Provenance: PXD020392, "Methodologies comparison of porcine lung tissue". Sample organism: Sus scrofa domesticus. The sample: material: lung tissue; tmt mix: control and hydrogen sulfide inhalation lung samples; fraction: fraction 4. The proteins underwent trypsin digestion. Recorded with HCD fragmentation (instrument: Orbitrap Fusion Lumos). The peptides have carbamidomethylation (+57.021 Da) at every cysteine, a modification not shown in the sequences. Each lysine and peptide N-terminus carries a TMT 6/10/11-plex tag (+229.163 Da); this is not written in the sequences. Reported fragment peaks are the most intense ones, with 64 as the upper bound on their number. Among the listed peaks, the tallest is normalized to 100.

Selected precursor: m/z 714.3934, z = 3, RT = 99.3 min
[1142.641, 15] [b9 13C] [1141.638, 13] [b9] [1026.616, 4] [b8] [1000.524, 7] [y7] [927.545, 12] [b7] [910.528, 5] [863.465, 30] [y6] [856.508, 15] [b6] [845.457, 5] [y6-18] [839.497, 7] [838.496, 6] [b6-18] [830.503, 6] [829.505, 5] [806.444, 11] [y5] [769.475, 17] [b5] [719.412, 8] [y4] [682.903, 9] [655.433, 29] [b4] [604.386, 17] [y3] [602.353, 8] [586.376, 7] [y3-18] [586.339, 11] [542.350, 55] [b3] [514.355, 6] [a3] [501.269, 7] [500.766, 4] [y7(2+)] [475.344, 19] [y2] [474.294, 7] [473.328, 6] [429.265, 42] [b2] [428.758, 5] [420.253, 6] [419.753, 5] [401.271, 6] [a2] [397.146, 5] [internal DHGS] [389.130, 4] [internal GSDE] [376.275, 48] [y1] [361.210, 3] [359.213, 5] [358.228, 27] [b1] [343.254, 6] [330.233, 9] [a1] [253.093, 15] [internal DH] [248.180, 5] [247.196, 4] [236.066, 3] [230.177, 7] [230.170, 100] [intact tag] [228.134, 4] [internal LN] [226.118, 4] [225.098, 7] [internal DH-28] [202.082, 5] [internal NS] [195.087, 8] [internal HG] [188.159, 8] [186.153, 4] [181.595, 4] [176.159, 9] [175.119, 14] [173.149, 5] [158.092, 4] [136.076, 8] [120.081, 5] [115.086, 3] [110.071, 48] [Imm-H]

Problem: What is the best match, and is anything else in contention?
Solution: QALLNSAVDHGSDEVK
Confidence in the match: 0.99
Other possibilities: nothing close

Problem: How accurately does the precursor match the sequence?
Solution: theoretical_mz=714.3916; error=+2.5 ppm.